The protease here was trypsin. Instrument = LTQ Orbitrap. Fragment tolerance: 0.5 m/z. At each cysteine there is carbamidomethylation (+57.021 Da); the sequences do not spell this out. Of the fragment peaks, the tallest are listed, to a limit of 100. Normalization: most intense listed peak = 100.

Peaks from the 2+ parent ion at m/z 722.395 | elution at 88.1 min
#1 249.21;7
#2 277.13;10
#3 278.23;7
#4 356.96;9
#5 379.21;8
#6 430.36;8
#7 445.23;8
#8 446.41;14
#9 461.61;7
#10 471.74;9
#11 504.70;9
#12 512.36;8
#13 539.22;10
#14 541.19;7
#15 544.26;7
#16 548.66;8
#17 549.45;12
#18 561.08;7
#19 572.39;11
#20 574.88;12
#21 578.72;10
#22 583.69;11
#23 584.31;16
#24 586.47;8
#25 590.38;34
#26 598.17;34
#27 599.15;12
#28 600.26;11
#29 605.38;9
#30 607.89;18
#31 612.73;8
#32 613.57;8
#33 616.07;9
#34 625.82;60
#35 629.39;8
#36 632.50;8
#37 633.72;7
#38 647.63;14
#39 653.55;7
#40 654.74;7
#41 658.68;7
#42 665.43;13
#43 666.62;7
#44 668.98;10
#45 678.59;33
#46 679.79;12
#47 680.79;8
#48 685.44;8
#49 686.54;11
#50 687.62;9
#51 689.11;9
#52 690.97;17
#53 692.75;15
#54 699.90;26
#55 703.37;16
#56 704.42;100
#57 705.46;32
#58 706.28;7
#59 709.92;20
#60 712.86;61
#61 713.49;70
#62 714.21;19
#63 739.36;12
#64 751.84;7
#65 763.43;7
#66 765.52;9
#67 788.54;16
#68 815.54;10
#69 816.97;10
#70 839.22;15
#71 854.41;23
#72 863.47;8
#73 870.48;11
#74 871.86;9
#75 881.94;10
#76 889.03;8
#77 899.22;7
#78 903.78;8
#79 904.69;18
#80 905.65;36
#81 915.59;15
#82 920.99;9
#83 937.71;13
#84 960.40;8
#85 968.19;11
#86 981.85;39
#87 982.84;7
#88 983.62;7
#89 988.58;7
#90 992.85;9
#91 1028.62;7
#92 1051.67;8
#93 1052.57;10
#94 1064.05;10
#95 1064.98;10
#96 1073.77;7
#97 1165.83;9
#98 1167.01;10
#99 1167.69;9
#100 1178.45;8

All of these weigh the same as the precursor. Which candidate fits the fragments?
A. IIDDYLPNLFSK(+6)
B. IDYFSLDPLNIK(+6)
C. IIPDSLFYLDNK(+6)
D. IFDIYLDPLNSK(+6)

Choose B, IDYFSLDPLNIK(+6). Number of matched b and y ions: 1 for A, 12 for B, 3 for C and 3 for D.

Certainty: 99%
Interpreted peaks:
249.21  y2-NH3
539.22  b4
572.39  y5-H2O
590.38  y5
705.46  y6
706.28  y6 isotope
713.49  parent-H2O 2+
739.36  b6
854.41  b7
905.65  y8
1052.57  y9
1178.45  b10